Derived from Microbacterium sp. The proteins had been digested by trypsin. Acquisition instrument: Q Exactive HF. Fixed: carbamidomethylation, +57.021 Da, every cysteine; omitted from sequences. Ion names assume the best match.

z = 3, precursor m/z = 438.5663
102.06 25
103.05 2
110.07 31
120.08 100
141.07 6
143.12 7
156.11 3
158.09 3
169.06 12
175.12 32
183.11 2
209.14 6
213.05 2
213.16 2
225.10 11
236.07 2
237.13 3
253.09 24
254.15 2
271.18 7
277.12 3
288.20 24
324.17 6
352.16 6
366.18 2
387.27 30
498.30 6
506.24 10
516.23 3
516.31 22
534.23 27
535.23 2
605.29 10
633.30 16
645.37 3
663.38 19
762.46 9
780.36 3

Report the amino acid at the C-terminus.
Residue: arginine (R).

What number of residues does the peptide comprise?
Length: 11 residues.

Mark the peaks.
| m/z | ion |
|---|---|
| 120.08 | immonium F |
| 175.12 | y(1) |
| 110.07 | immonium H |
| 387.27 | y(3) |
| 534.23 | b(5)-H2O |
| 102.06 | a(1) |
| 288.20 | y(2) |
| 253.09 | int(DH) |
| 516.31 | y(4) |
| 663.38 | y(5) |
| 633.30 | b(6)-H2O |
| 169.06 | b(2)-H2O |
| 225.10 | int(DH-CO) |
| 762.46 | y(6) |
| 271.18 | y(2)-NH3 |
| 498.30 | y(4)-H2O |
| 209.14 | int(HV-CO) |
| 352.16 | int(DHV) |
| 158.09 | y(1)-NH3 |
| 277.12 | int(FE) |
| 237.13 | int(HV) |
| 645.37 | y(5)-H2O |
| 366.18 | int(LDH) |
| 213.16 | int(VL) |

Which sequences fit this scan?
EGLDHVFEVLR
Chance of being right: 0.99